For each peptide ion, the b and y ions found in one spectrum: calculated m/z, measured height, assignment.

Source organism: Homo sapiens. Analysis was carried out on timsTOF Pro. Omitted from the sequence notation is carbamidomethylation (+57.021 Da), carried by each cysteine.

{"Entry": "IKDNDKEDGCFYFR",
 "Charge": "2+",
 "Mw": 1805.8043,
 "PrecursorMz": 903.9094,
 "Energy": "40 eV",
 "moz": [357.2133, 471.2562, 485.2507, 586.2831, 632.3191, 714.3781, 792.3497, 849.3712, 958.4476, 964.3982, 1093.4408, 1221.5358, 1322.5681],
 "I": [42, 86, 36, 58, 100, 27, 14, 79, 60, 40, 68, 40, 27],
 "assignment": ["b3", "b4", "y3", "b5", "y4", "b6", "y5", "y6", "b8", "y7", "y8", "y9", "b11"]}

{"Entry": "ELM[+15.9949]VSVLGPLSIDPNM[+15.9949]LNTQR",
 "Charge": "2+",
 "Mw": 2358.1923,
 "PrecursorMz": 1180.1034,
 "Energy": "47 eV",
 "moz": [489.2378, 576.2698, 675.3382, 778.3876, 788.4222, 845.4437, 942.4965, 989.4833, 1104.5103, 1370.7236, 1514.7632, 1571.7847],
 "I": [71, 92, 43, 40, 100, 65, 38, 62, 32, 82, 57, 34],
 "assignment": ["b4", "b5", "b6", "y6", "b7", "b8", "b9", "y8", "y9", "b13", "y13", "y14"]}

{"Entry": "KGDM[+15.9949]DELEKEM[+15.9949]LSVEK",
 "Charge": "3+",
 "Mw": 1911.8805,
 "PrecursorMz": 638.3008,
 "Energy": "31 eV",
 "moz": [276.1554, 301.1506, 375.2238, 448.1860, 462.2558, 467.6948, 490.2601, 554.7814, 563.2130, 575.3399, 596.2635, 611.3234, 669.7812, 675.8447, 692.2556, 722.3753, 726.3232, 733.3582, 769.8393, 805.3397, 806.8759, 819.3735, 851.4179, 864.3893, 883.8948, 892.9001, 934.3823, 979.5129, 1062.4772],
 "I": [50, 22, 100, 13, 43, 44, 80, 28, 43, 59, 28, 42, 33, 17, 40, 42, 41, 37, 25, 59, 19, 37, 43, 8, 59, 51, 43, 43, 43],
 "assignment": ["y2", "b3", "y3", "b4", "y4", "b8++", "y8++", "y9++", "b5", "y5", "b10++", "y10++", "b11++", "y11++", "b6", "y6", "b12++", "y12++", "b13++", "b7", "y13++", "b14++", "y7", "y14++", "b15++", "y15++", "b8", "y8", "b9"]}

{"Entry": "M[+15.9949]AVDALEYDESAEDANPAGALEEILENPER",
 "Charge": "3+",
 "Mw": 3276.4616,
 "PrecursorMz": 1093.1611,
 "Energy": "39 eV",
 "moz": [401.2143, 515.2573, 644.2998, 746.3389, 757.3839, 769.3965, 870.4680, 909.4022, 999.5106, 1128.5531, 1266.5723, 1537.7856],
 "I": [62, 69, 100, 34, 38, 82, 62, 11, 45, 34, 47, 22],
 "assignment": ["y3", "y4", "y5", "b7", "y6", "y14++", "y7", "b8", "y8", "y9", "y23++", "y14"]}

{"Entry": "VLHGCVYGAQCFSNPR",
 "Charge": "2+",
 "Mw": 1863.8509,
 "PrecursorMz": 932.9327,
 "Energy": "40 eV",
 "moz": [272.1717, 350.2187, 386.2146, 407.2401, 473.2467, 567.2708, 620.3151, 666.3392, 780.3458, 829.4025, 886.4240, 908.4043, 957.4611, 979.4414, 1036.4629, 1085.5197, 1199.5262, 1298.5946, 1458.6252, 1515.6467],
 "I": [60, 100, 41, 66, 54, 90, 93, 80, 35, 53, 39, 47, 42, 36, 64, 34, 68, 49, 73, 23],
 "assignment": ["y2", "b3", "y3", "b4", "y4", "b5", "y5", "b6", "y6", "b7", "b8", "y7", "b9", "y8", "y9", "b10", "y10", "y11", "y12", "y13"]}

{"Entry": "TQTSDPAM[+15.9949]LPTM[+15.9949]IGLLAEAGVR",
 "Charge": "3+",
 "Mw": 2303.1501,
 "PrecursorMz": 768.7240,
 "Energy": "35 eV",
 "moz": [331.1612, 402.2459, 531.2885, 533.2202, 573.3210, 602.3256, 672.3712, 701.3101, 715.4097, 728.9133, 828.4938, 848.3455, 885.5153, 886.4759, 961.4295, 998.5993, 1159.5300, 1246.6824],
 "I": [40, 15, 51, 60, 66, 62, 74, 43, 100, 82, 71, 46, 82, 91, 43, 34, 49, 66],
 "assignment": ["b3", "y4", "y5", "b5", "y11++", "y6", "y13++", "b7", "y7", "y14++", "y8", "b8", "y9", "y17++", "b9", "y10", "b11", "y12"]}

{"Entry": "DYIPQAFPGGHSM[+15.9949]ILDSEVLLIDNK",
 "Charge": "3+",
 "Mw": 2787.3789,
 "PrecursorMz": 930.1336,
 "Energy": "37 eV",
 "moz": [261.1557, 279.0975, 376.1827, 392.1816, 489.2667, 602.3508, 617.2930, 688.3301, 715.4349, 803.4238, 814.5033, 822.3979, 835.3985, 900.4641, 923.4274, 928.9747, 977.5012, 1030.5779, 1051.0354, 1086.5540, 1145.6049, 1150.5670, 1150.5833, 1199.1096, 1255.6516, 1321.6439],
 "I": [15, 55, 22, 91, 29, 36, 51, 24, 13, 31, 14, 6, 20, 24, 27, 29, 28, 15, 34, 35, 11, 21, 29, 100, 33, 24],
 "assignment": ["y2", "b2", "y3", "b3", "y4", "y5", "b5", "b6", "y6", "y14++", "y7", "b15++", "b7", "y16++", "b17++", "y17++", "y18++", "y9", "y19++", "y20++", "y10", "b21++", "y21++", "y22++", "y23++", "b24++"]}

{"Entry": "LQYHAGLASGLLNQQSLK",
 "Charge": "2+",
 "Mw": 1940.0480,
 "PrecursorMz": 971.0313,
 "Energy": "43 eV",
 "moz": [242.1499, 260.1969, 405.2133, 542.2722, 603.3461, 613.3093, 670.3307, 717.3890, 783.4148, 854.4519, 941.4839, 943.5571, 1000.5786, 1087.6106, 1224.6736, 1338.7164, 1399.7904],
 "I": [62, 62, 63, 85, 100, 68, 69, 61, 64, 55, 92, 32, 57, 28, 26, 28, 31],
 "assignment": ["b2", "y2", "b3", "b4", "y5", "b5", "b6", "y6", "b7", "b8", "b9", "y8", "y9", "y10", "b12", "b13", "y14"]}

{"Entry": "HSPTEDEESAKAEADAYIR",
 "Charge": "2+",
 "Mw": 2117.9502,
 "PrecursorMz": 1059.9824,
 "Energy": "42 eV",
 "moz": [522.3035, 552.2413, 637.3304, 667.2682, 708.3675, 837.4101, 908.4472, 925.3534, 1012.3854, 1411.5972],
 "I": [60, 60, 45, 45, 44, 22, 70, 57, 100, 11],
 "assignment": ["y4", "b5", "y5", "b6", "y6", "y7", "y8", "b8", "b9", "b13"]}

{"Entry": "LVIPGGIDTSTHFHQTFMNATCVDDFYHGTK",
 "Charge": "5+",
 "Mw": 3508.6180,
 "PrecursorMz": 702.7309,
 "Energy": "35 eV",
 "moz": [213.1598, 305.1819, 326.2438, 423.2966, 434.2034, 442.2408, 491.7169, 537.3395, 541.2511, 605.3042, 621.2664, 650.4236, 707.3088, 752.3726, 867.3995, 982.4265, 1081.4949, 1241.5255, 1342.5732],
 "I": [88, 84, 97, 28, 73, 100, 51, 52, 83, 71, 52, 49, 74, 85, 58, 82, 81, 75, 11],
 "assignment": ["b2", "y3", "b3", "b4", "y7++", "y4", "y8++", "b6", "y9++", "y5", "y10++", "b7", "y12++", "y6", "y7", "y8", "y9", "y10", "y11"]}

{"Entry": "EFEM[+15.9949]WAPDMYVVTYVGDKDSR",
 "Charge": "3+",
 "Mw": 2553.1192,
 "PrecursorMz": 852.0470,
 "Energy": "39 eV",
 "moz": [262.1510, 277.1183, 377.1779, 406.1609, 470.2302, 505.2729, 520.7540, 553.1963, 570.2882, 620.2998, 677.3213, 701.3541, 739.2756, 776.3897, 810.3127, 824.3878, 872.9142, 908.4327, 939.4531, 1001.4724, 1022.3924, 1040.5007, 1074.9901, 1139.5691, 1153.4329, 1238.6376],
 "I": [100, 37, 20, 51, 38, 37, 32, 33, 13, 19, 53, 52, 23, 31, 36, 28, 98, 31, 34, 53, 21, 91, 65, 10, 45, 36],
 "assignment": ["y2", "b2", "y3", "b3", "y8++", "y4", "y9++", "b4", "y10++", "y5", "y6", "y12++", "b5", "y7", "b6", "y14++", "y15++", "y16++", "y8", "y17++", "b8", "y9", "y18++", "y10", "b9", "y11"]}

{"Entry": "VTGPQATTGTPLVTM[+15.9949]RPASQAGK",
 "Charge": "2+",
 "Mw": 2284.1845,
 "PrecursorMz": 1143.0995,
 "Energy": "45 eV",
 "moz": [483.2562, 554.2933, 658.3519, 756.3887, 814.4530, 914.4578, 1062.5360, 1161.6045, 1274.6885, 1529.8104, 1627.8472, 1630.8582],
 "I": [31, 39, 27, 83, 100, 10, 41, 53, 59, 28, 46, 10],
 "assignment": ["b5", "b6", "y7", "b8", "y8", "b10", "y10", "y11", "y12", "y15", "b16", "y16"]}